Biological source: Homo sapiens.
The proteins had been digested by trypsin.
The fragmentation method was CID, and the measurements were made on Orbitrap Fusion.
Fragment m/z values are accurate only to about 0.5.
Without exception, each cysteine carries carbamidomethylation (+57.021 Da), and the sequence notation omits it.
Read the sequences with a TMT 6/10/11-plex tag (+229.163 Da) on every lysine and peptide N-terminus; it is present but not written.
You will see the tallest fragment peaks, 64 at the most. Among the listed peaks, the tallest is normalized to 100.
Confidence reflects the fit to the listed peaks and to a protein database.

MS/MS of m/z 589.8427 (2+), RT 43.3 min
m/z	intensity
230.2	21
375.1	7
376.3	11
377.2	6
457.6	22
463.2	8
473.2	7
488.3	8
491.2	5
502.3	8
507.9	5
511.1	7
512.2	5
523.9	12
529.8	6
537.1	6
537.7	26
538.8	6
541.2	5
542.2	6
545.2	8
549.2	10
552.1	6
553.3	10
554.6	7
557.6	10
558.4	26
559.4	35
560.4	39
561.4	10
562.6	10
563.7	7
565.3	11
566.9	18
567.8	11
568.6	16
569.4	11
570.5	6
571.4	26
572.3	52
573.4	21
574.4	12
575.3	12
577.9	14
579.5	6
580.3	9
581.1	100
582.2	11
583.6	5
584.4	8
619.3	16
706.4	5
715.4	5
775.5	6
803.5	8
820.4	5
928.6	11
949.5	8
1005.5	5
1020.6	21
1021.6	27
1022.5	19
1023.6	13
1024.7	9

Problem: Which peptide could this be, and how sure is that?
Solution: SSSQPSK
Est. probability: 98%
Alternative assignments: none in contention

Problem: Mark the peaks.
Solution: 376.3: y1 or a2, 473.2: b3-H2O, 491.2: b3, 560.4: y3, 561.4: y3 isotope, 581.1: precursor-H2O++, 619.3: b4, 803.5: b6

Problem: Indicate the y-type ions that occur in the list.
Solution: y3.

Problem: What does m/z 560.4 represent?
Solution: For m/z 560.4, the assignment is y3: the last 3 residues (PSK), charge 1+.

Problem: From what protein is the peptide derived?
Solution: Isoform 8 of Dystonin (DST, Q03001-13), residues 63 to 69.

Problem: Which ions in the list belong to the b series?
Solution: b3, b4 and b6.